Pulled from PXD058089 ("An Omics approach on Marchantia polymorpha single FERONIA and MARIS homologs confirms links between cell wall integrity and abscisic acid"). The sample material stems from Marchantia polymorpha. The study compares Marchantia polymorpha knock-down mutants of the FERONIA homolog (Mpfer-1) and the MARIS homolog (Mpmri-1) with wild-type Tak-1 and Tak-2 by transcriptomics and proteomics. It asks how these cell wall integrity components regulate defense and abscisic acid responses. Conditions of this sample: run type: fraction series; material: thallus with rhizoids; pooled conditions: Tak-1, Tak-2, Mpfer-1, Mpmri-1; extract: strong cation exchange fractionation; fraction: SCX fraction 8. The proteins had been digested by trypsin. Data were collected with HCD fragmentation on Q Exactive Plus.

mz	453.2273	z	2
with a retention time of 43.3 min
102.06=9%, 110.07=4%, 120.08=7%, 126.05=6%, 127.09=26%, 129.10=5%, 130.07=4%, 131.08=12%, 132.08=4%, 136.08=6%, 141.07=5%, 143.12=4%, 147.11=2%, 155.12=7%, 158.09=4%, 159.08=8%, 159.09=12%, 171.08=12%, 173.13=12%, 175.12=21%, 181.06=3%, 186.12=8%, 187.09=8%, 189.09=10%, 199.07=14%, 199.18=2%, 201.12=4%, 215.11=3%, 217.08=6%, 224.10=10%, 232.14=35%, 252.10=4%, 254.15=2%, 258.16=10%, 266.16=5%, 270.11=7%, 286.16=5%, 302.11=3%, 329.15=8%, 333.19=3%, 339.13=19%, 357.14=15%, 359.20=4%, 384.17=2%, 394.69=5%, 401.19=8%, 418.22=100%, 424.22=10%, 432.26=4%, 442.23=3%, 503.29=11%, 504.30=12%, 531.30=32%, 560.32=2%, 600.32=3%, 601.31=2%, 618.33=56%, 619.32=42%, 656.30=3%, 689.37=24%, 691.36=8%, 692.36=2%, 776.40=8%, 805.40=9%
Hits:
1) ESASIWGR: 99%
Mods: none | Elemental formula: C39H60N12O13 | Calculated monoisotopic mass: 904.4403 Da | Intensity explained: 59% | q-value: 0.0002 | Source protein: Photosystem II protein D1 (psbA, P06402) | Position in protein: 9-16 | Species: Marchantia polymorpha | Measured neutral mass: 904.440 Da | Order not fixed by the main ion series: none
Peak assignments: y1 175.12 | y2 232.14 | y3 418.22 | y4 531.30 | y4 2+ 266.16 | y5 618.33 | y6 689.37 | y7 776.40 | b2 217.08 | y1-NH3 158.09 | y2-NH3 215.11 | y3-NH3 401.19 | y5-H2O 600.32 | y5-NH3 601.31 | b2-H2O 199.07 | b3-H2O 270.11 | b4-H2O 357.14 | b6-H2O 656.30 | a1 102.06 | a2 189.09 | SA-CO internal 131.08 | SA-H2O internal 141.07 | SA internal 159.08 | SI-CO internal 173.13 | SI internal 201.12 | W immonium 159.09